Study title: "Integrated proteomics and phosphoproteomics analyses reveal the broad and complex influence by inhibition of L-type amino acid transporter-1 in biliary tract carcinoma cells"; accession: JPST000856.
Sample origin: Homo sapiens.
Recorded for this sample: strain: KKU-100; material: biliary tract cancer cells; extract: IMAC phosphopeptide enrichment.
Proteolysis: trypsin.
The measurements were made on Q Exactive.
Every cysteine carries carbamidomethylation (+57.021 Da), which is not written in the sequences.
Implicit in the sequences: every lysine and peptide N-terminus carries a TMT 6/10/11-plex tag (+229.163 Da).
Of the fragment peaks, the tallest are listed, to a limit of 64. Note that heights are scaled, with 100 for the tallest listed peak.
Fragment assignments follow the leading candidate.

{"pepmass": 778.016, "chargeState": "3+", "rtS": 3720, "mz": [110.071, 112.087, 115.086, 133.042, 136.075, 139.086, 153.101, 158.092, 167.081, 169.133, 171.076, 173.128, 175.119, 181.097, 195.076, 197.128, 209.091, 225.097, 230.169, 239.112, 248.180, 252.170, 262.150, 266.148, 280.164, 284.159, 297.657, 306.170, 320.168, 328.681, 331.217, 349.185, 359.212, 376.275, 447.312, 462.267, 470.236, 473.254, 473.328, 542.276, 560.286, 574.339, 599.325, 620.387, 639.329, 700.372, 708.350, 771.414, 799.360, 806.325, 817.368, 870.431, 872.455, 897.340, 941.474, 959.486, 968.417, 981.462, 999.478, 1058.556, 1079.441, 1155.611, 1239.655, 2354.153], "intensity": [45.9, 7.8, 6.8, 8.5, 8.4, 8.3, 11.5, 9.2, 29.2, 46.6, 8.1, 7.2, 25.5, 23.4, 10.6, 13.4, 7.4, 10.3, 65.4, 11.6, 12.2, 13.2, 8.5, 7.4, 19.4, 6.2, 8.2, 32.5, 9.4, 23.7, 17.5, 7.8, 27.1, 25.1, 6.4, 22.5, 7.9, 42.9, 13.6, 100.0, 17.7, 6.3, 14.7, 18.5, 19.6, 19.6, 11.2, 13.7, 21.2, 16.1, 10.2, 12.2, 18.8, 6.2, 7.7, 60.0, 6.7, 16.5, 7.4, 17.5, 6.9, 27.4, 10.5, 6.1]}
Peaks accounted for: b3-H3PO4 542.276, intact tag 230.169, y9 959.486, PV-CO internal 169.133, H immonium 110.071, b2 473.254, y11 1155.611, b1 359.212, y1 175.119, y4 462.267, b5-H3PO4 799.360, b4-H3PO4 639.329, y6 700.372, y8 872.455, a1 331.217, y10 1058.556, y5 599.325, y7 771.414, PV internal 197.128, TH internal 239.112, HS internal 225.097, y1-NH3 158.092, C(cam) immonium 133.042, y2 262.150, R-NH3 immonium 112.087, y9-H2O 941.474, PVS-H2O internal 266.148, PVS internal 284.159, b5 897.340
Plausible peptides: {"ENS[+79.9663]PCVT[+79.9663]PVSTATHSLSR": "almost certain"}
Explained intensity: 61%
Cleavages seen: 13 of 17
From protein: Retinoblastoma-like protein 2 (RBL2, Q08999)
Protein's organism: Homo sapiens
Observed mass: 2331.026 Da
Stretches of unproven order: S3-C5, V6-T7, S15-L16